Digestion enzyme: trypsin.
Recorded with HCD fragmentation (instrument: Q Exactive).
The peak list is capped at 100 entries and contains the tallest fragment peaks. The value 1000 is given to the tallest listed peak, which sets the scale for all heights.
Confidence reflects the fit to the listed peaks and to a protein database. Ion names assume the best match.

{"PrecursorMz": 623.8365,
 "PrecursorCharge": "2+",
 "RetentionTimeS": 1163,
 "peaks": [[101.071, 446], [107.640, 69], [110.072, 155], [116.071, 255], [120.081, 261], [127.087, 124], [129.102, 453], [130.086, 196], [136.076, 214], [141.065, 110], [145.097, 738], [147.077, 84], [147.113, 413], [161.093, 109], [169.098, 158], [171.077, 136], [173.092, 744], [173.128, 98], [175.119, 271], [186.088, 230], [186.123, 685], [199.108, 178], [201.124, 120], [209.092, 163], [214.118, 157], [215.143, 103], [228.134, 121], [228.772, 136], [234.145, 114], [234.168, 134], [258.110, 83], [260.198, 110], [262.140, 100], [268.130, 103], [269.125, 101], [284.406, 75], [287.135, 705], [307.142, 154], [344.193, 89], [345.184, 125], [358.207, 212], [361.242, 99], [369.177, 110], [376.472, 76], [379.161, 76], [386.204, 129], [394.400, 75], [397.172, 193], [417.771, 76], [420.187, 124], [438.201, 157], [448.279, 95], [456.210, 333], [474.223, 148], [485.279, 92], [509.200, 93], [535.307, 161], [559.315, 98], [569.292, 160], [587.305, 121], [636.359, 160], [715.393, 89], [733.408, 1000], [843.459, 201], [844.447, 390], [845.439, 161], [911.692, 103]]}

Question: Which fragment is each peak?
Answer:
101.071: Imm-Q
129.102: y1-18
130.086: y1-17
145.097: a2
147.113: y1
173.092: b2
186.088: int(AN)
186.123: int(NV-28)
199.108: int(PT)
214.118: int(NV)
228.134: int(VQ)
260.198: y2
269.125: b3-18
287.135: b3
358.207: y7-18^2
361.242: y3
369.177: b4-17
386.204: b4
448.279: y4
474.223: int(PTSST)
535.307: y5
587.305: int(PTSSTI)
636.359: y6
715.393: y7-18
733.408: y7
843.459: y8-18
844.447: y8-17

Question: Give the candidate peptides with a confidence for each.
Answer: TANVQPTSSTIK
Match confidence: very high